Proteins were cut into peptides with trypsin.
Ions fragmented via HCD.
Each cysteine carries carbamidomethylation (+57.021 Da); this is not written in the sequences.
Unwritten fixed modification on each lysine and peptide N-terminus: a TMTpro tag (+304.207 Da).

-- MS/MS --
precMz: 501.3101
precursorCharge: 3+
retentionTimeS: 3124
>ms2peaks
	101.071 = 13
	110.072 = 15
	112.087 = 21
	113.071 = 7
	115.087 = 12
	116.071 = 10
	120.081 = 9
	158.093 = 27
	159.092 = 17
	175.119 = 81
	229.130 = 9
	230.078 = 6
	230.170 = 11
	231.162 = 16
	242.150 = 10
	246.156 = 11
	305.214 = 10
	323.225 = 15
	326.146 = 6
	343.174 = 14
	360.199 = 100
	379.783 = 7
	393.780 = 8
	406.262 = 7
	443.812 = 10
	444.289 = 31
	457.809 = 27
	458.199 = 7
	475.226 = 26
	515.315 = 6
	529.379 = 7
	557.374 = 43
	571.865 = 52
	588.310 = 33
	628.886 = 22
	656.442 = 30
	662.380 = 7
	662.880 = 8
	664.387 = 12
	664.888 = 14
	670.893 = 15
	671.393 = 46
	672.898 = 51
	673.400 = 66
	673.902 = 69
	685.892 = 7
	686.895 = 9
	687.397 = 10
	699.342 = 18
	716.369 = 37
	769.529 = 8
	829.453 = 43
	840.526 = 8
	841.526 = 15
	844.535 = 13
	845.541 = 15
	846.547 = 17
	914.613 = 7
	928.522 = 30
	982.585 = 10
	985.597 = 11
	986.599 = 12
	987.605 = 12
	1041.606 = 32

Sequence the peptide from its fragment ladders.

Charge 3+ and m/z 501.3101 put the neutral mass of the precursor at 1500.908 Da.

y series read C-terminus first; origin at water plus a proton (19.018):
y1 175.119: +156.101 = R
y2 246.156: +71.037 = A
y3 360.199: +114.043 = N
y4 475.226: +115.027 = D
y5 588.310: +113.084 = L/I
y6 716.369: +128.059 = Q
y7 829.453: +113.084 = L/I
y8 928.522: +99.069 = V
y9 1041.606: +113.084 = L/I
Last y ion to whole peptide (MH+): 460.31 = R with the terminal +304.21

The spectrum is assigned to RIVLQIDNAR, calculated mass 1500.906 Da. Telling L from I takes more than these masses.

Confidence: 0.99
Annotated peaks: 175.119 -> y1+, 246.156 -> y2+, 360.199 -> y3+, 475.226 -> y4+, 588.310 -> y5+, 716.369 -> y6+, 829.453 -> y7+, 928.522 -> y8+, 1041.606 -> y9+, 231.162 -> b1++, 393.780 -> b4++, 914.613 -> b5+, 457.809 -> b5++, 571.865 -> b7++, 628.886 -> b8++, 158.093 -> y1-NH3+, 229.130 -> y2-NH3+, 343.174 -> y3-NH3+, 458.199 -> y4-NH3+, 699.342 -> y6-NH3+, 557.374 -> b2-NH3+, 656.442 -> b3-NH3+, 769.529 -> b4-NH3+, 230.078 -> internal DN, 242.150 -> internal LQ, 101.071 -> imm Q, 112.087 -> imm R-NH3, 305.214 -> tag ion